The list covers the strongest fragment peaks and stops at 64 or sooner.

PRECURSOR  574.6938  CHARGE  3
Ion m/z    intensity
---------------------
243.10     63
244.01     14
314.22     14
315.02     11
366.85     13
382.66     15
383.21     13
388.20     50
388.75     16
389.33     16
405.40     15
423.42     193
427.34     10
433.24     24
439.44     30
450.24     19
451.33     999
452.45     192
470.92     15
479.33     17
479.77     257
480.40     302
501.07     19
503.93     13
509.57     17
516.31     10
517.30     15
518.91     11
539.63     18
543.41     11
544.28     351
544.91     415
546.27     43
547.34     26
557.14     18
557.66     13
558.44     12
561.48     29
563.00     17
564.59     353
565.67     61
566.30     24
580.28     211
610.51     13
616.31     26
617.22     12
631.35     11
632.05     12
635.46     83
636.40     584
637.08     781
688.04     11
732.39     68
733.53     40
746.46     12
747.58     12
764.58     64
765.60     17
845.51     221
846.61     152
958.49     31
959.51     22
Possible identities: {"(+304.21)-QLDALLEALK(+304.21)": "firm"}
Modifications: a TMTpro tag on the N-terminus and a TMTpro tag on K10 | Formula: C66[13C]14H138N14[15N]4O22 | Calculated monoisotopic mass: 1721.0584 Da | Error: +0.7 ppm | Share of listed intensity explained: 61% | Protein: Laminin subunit beta-2 (Lamb2, Q61292) | Residues: 1663-1672 | Observed mass: 1721.060 Da | Order not fixed by the main ion series: D3-A4
Peak identities: 423.42 b5^2, 433.24 b1, 439.44 y5^2, 451.33 y1, 452.45 y1+i, 479.77 b6^2, 544.28 b7^2, 546.27 b2, 564.59 y2, 565.67 y2+i, 635.46 y3, 636.40 b9^2, 732.39 b4, 733.53 b4+i, 764.58 y4, 765.60 y4+i, 845.51 b5, 846.61 b5+i, 958.49 b6, 959.51 b6+i

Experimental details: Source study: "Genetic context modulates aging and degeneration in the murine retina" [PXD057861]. Sample organism: Mus musculus. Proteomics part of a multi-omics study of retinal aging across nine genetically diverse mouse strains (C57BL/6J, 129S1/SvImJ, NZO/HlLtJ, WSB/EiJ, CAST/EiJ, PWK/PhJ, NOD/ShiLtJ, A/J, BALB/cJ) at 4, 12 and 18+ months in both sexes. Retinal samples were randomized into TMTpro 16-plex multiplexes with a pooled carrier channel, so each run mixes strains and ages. Conditions of this sample: material: retina; mixed conditions: nine mouse strains at 4, 12 and 18 months, both sexes, plus pooled carrier channel. Digested with trypsin. MS2 spectra: CID, acquired on Orbitrap Eclipse. Low-resolution MS/MS; allow 0.5 m/z on fragment masses.